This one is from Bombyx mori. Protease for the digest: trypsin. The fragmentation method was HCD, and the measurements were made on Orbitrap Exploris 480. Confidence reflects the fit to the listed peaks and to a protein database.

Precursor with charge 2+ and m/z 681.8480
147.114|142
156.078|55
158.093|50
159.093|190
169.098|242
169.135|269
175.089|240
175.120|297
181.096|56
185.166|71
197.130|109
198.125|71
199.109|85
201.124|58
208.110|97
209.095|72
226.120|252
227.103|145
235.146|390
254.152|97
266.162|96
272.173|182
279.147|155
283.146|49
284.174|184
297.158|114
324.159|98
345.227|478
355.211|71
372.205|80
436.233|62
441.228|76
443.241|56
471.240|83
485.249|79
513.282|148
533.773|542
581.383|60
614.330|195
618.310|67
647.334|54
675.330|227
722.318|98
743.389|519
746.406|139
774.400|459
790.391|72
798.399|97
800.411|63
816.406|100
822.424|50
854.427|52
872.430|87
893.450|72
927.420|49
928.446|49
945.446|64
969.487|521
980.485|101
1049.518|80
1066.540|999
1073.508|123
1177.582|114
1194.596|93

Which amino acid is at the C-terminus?
Arginine, R.

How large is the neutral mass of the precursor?
Neutral mass: 1361.681 Da; formula: (m/z − 1.00728) × 2.

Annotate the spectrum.
| m/z | ion |
|---|---|
| 175.120 | y(1) +R |
| 345.227 | y(3) +GI |
| 743.389 | y(6) +PWD |
| 872.430 | y(7) +E |
| 969.487 | y(8) +P |
| 485.249 | y(8)^2 |
| 1066.540 | y(9) +P |
| 533.773 | y(9)^2 |
| 1194.596 | y(10) +Q |
| 169.098 | b(2) +AP |
| 297.158 | b(3) +Q |
| 158.093 | y(1)-17 |
| 854.427 | y(7)-18 |
| 1049.518 | y(9)-17 |
| 1177.582 | y(10)-17 |
| 279.147 | b(3)-18 |
| 198.125 | internal-PQ-28 |
| 199.109 | internal-PE-28 |
| 209.095 | internal-PE-18 |
| 226.120 | internal-PQ |
| 227.103 | internal-PE |
| 324.159 | internal-PPE |
| 722.318 | internal-PPEPWD |
| 159.093 | W immonium |

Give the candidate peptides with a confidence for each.
APQPPEPWDGIR, probability 99%